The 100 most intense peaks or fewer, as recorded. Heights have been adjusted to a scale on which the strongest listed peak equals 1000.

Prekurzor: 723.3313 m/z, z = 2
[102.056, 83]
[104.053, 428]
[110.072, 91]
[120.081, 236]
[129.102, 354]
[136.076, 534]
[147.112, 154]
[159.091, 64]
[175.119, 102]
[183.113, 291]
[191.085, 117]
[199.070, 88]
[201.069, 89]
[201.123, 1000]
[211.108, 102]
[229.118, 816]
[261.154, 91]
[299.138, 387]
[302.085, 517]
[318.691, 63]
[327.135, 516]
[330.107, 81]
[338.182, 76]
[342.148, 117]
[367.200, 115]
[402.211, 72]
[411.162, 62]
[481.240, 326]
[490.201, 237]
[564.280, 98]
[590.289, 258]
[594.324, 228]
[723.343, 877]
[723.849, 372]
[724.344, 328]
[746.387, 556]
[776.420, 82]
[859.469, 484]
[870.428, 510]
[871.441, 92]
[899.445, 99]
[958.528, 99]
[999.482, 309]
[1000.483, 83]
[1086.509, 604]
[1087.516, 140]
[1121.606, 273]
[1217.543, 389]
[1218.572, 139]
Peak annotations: 147.112 -> y1 | 367.200 -> y3 | 481.240 -> y4 | 594.324 -> y5 | 870.428 -> y7 | 999.482 -> y8 | 1086.509 -> y9 | 1217.543 -> y10 | 229.118 -> b2 | 129.102 -> y1-H2O | 211.108 -> b2-H2O | 342.148 -> b3-H2O | 102.056 -> a1 | 201.123 -> a2 | 104.053 -> M immonium | 120.081 -> F immonium | 136.076 -> Y immonium | 1000.483 -> y8 isotope | 1087.516 -> y9 isotope
Possible peptides:
* EVMSEFEINGYK (prob. 0.99)
Elemental formula: C64H96N14O22S; Monoisotopic mass: 1444.6544 Da; Precursor error: -4.4 ppm; Matched intensity: 49%; Backbone bonds with an ion: 8 of 11; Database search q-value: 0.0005; Observed mass: 1444.648 Da

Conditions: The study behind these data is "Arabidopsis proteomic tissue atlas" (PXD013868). The specimen is from Arabidopsis thaliana. Sample details: strain: Columbia-0; genotype: wild type. Protease used: trypsin. Fragmentation was carried out by HCD, with Q Exactive HF as the instrument.